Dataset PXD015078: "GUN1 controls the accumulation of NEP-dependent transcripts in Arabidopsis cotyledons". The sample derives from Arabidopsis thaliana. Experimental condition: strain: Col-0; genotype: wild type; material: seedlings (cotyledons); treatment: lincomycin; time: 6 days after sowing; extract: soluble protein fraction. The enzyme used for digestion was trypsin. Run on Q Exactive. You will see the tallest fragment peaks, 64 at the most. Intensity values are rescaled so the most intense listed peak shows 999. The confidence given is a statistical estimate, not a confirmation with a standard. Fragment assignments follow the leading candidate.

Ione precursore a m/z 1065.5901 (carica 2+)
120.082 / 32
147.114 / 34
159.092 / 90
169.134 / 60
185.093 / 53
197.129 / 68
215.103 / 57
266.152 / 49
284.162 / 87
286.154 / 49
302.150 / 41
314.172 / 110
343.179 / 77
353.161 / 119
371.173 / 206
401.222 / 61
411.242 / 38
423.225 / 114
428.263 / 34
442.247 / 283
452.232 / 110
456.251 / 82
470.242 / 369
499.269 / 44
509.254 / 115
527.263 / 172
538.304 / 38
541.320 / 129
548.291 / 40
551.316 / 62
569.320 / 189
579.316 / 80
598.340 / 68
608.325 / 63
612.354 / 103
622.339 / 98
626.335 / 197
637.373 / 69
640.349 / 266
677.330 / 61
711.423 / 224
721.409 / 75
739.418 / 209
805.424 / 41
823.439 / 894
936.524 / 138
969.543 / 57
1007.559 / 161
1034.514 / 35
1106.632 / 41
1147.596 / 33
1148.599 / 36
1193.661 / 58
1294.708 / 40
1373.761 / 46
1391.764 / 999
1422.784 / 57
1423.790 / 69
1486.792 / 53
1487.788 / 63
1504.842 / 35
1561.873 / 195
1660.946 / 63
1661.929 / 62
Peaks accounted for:
1391.764  y13
823.439  y7
470.242  b4
442.247  a4
640.349  internal PSWVGI
711.423  a7
739.418  b7
371.173  internal PSW
626.335  b6
1561.873  y15
527.263  internal PSWVG
1007.559  y9
936.524  y8
353.161  internal PSW-H2O
423.225  y3
452.232  b4-H2O
159.092  imm W
284.162  b3
456.251  internal PTSVA
579.316  y5
343.179  internal WVG
721.409  b7-H2O
598.340  a6
197.129  b2
1660.946  y16
608.325  b6-H2O
677.330  internal PFGVFE
401.222  internal PFGV
169.134  a2
1193.661  y11
185.093  internal PS
266.152  b3-H2O
286.154  internal WV
1373.761  y13-H2O
302.150  internal PFG
1106.632  y10
805.424  y7-H2O
548.291  internal PFGVF
1294.708  y12
1504.842  y14
147.114  y1
120.082  imm F
Peptide: VPSWVGIPTSVALPFGVFEK (99%)
Calculated monoisotopic mass: 2129.1561 Da; Error: +4.5 ppm; Cleavages seen: 15 of 19; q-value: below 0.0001; Residues the ladder does not order: V1-P2, P14-F15, G16-V17, F18-E19